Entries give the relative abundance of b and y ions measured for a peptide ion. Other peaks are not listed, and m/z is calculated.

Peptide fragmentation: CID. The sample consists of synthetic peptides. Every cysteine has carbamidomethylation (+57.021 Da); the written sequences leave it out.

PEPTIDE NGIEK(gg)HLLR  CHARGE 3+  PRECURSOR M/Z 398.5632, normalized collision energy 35
(144.605,0.030) [y2^2+]
(172.072,0.110) [b2]
(175.119,0.050) [y1]
(201.147,0.020) [y3^2+]
(269.677,0.110) [y4^2+]
(285.156,0.230) [b3]
(288.203,0.080) [y2]
(390.746,0.360) [y5^2+]
(401.287,0.050) [y3]
(414.198,0.030) [b4]
(453.743,0.060) [b7^2+]
(455.267,0.810) [y6^2+]
(510.285,0.020) [b8^2+]
(511.809,0.770) [y7^2+]
(538.346,0.070) [y4]
(540.320,1.000) [y8^2+]

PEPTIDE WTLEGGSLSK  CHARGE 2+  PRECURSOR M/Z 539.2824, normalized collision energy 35
(234.145,0.080) [y2]
(288.134,0.260) [b2]
(347.229,0.040) [y3]
(395.719,0.030) [y8^2+]
(401.218,0.020) [b3]
(434.261,0.050) [y4]
(491.282,0.080) [y5]
(530.261,1.000) [b4]
(548.304,0.370) [y6]
(587.282,0.010) [b5]
(677.346,0.360) [y7]
(790.430,0.950) [y8]
(844.420,0.010) [b8]
(891.478,0.120) [y9]
(931.452,0.020) [b9]

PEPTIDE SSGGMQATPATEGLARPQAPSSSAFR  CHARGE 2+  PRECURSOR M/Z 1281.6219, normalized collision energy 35
(480.257,0.020) [y4]
(548.213,0.010) [b6]
(567.289,0.030) [y5]
(619.250,0.020) [b7]
(694.376,0.020) [y13^2+]
(720.298,0.030) [b8]
(722.886,0.384) [y14^2+]
(751.373,0.202) [y7]
(787.408,0.040) [y15^2+]
(822.410,0.111) [y8]
(837.932,0.020) [y16^2+]
(870.920,0.010) [b18^2+]
(873.450,0.030) [y17^2+]
(921.977,0.283) [y18^2+]
(950.469,0.051) [y9]
(972.500,0.111) [y19^2+]
(989.436,0.010) [b11]
(998.481,0.020) [b21^2+]
(1008.019,0.081) [y20^2+]
(1047.522,1.000) [y10]
(1072.048,0.051) [y21^2+]
(1118.478,0.081) [b12]
(1121.032,0.010) [b24^2+]
(1137.568,0.051) [y22^2+]
(1166.079,0.091) [y23^2+]
(1194.566,0.212) [b25^2+]
(1203.623,0.020) [y11]
(1238.106,0.061) [y25^2+]
(1288.584,0.081) [b14]
(1359.621,0.010) [b15]
(1387.744,0.010) [y13]
(1444.766,0.323) [y14]
(1515.722,0.303) [b16]
(1674.856,0.010) [y16]
(1740.833,0.061) [b18]
(1811.870,0.091) [b19]
(1842.946,0.010) [y18]
(1908.923,0.020) [b20]
(1995.955,0.010) [b21]

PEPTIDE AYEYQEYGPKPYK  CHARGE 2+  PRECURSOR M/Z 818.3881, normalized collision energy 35
(235.108,0.070) [b2]
(310.176,0.070) [y2]
(364.150,0.180) [b3]
(407.229,0.800) [y3]
(426.734,0.020) [y7^2+]
(527.214,0.120) [b4]
(535.324,0.060) [y4]
(555.285,0.090) [y9^2+]
(615.277,0.030) [b10^2+]
(632.377,0.320) [y5]
(636.817,0.690) [y10^2+]
(655.272,0.090) [b5]
(689.398,1.000) [y6]
(701.338,0.610) [y11^2+]
(745.335,0.050) [b12^2+]
(782.870,0.250) [y12^2+]
(784.315,0.290) [b6]
(852.461,0.970) [y7]
(947.378,0.250) [b7]
(981.504,0.810) [y8]
(1004.400,0.170) [b8]
(1101.452,0.020) [b9]
(1109.563,0.530) [y9]
(1229.547,0.190) [b10]
(1272.626,0.550) [y10]
(1326.600,0.040) [b11]
(1401.668,0.200) [y11]
(1489.663,0.160) [b12]

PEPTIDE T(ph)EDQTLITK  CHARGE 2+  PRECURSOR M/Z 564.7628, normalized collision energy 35
(248.160,1.000) [y2]
(288.192,0.040) [y5^2+]
(311.064,0.180) [b2]
(352.221,0.040) [y6^2+]
(361.245,0.950) [y3]
(409.735,0.060) [y7^2+]
(426.091,0.100) [b3]
(474.329,0.480) [y4]
(554.149,0.200) [b4]
(575.376,0.370) [y5]
(655.197,0.140) [b5]
(703.435,0.470) [y6]
(768.281,0.250) [b6]
(818.462,0.730) [y7]
(881.365,0.390) [b7]
(947.504,0.090) [y8]
(982.413,0.110) [b8]

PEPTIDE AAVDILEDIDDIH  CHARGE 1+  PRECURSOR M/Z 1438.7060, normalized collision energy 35
(470.261,0.100) [b5]
(499.215,0.050) [y4]
(583.345,0.180) [b6]
(612.299,0.210) [y5]
(712.388,0.230) [b7]
(727.326,0.270) [y6]
(827.415,0.460) [b8]
(856.368,0.140) [y7]
(940.499,0.710) [b9]
(969.452,0.230) [y8]
(1055.526,0.340) [b10]
(1082.536,0.350) [y9]
(1170.552,1.000) [b11]
(1197.563,0.170) [y10]
(1283.637,0.310) [b12]
(1296.632,0.110) [y11]
(1367.669,0.030) [y12]

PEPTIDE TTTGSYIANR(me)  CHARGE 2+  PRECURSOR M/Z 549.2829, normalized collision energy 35
(189.135,0.040) [y1]
(203.103,0.210) [b2]
(303.178,0.160) [y2]
(304.150,0.050) [b3]
(361.172,0.030) [b4]
(369.201,0.020) [y6^2+]
(374.215,0.520) [y3]
(448.204,1.000) [b5]
(487.299,0.440) [y4]
(498.759,0.060) [y9^2+]
(611.267,0.140) [b6]
(650.362,0.370) [y5]
(724.351,0.150) [b7]
(737.394,0.210) [y6]
(794.416,0.430) [y7]
(795.388,0.160) [b8]
(895.463,0.950) [y8]
(909.431,0.040) [b9]

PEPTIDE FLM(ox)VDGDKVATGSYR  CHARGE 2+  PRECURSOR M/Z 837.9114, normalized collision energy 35
(408.195,0.182) [b3]
(482.236,0.182) [y4]
(583.283,0.273) [y5]
(622.291,0.182) [b5]
(654.321,0.636) [y6]
(707.835,0.545) [y13^2+]
(753.389,0.364) [y7]
(764.377,0.182) [y14^2+]
(794.339,0.182) [b7]
(881.484,0.545) [y8]
(1021.502,0.182) [b9]
(1053.532,1.000) [y10]
(1168.559,0.545) [y11]
(1267.628,0.273) [y12]

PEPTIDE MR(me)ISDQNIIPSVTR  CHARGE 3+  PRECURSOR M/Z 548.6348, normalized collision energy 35
(280.164,0.200) [y5^2+]
(302.165,0.010) [b2]
(336.706,0.090) [y6^2+]
(373.187,0.010) [b6^2+]
(375.235,0.020) [y3]
(415.249,0.010) [b3]
(430.208,0.060) [b7^2+]
(450.269,0.020) [y8^2+]
(462.267,0.050) [y4]
(486.750,0.910) [b8^2+]
(502.281,0.010) [b4]
(514.298,0.030) [y9^2+]
(543.292,0.020) [b9^2+]
(559.320,1.000) [y5]
(617.308,0.030) [b5]
(635.335,0.010) [b11^2+]
(671.870,0.010) [y12^2+]
(672.404,0.340) [y6]
(684.869,0.020) [b12^2+]
(745.366,0.030) [b6]
(785.488,0.020) [y7]
(859.409,0.050) [b7]
(972.493,0.110) [b8]
(1085.577,0.070) [b9]

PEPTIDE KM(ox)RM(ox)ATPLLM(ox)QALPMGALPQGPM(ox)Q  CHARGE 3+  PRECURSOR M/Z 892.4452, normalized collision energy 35
(391.165,0.030) [y3]
(432.239,0.050) [b3]
(448.186,0.060) [y4]
(481.252,0.020) [b8^2+]
(537.794,0.040) [b9^2+]
(611.311,0.050) [b10^2+]
(650.311,0.020) [b5]
(673.297,0.350) [y6]
(675.341,0.040) [b11^2+]
(710.859,0.140) [b12^2+]
(751.359,0.030) [b6]
(767.401,0.470) [b13^2+]
(786.381,0.100) [y7]
(815.927,0.020) [b14^2+]
(848.412,0.050) [b7]
(857.419,0.070) [y8]
(881.448,0.070) [b15^2+]
(909.958,0.020) [b16^2+]
(914.440,0.030) [y9]
(945.477,0.130) [b17^2+]
(961.496,0.010) [b8]
(1002.019,1.000) [b18^2+]
(1045.480,0.030) [y10]
(1050.545,0.070) [b19^2+]
(1074.580,0.020) [b9]
(1114.575,0.310) [b20^2+]
(1142.533,0.440) [y11]
(1191.612,0.020) [b22^2+]
(1200.599,0.020) [y22^2+]
(1221.615,0.010) [b10]
(1255.617,0.080) [y12]
(1265.130,0.180) [b23^2+]
(1326.654,0.020) [y13]
(1454.713,0.010) [y14]
(1601.748,0.010) [y15]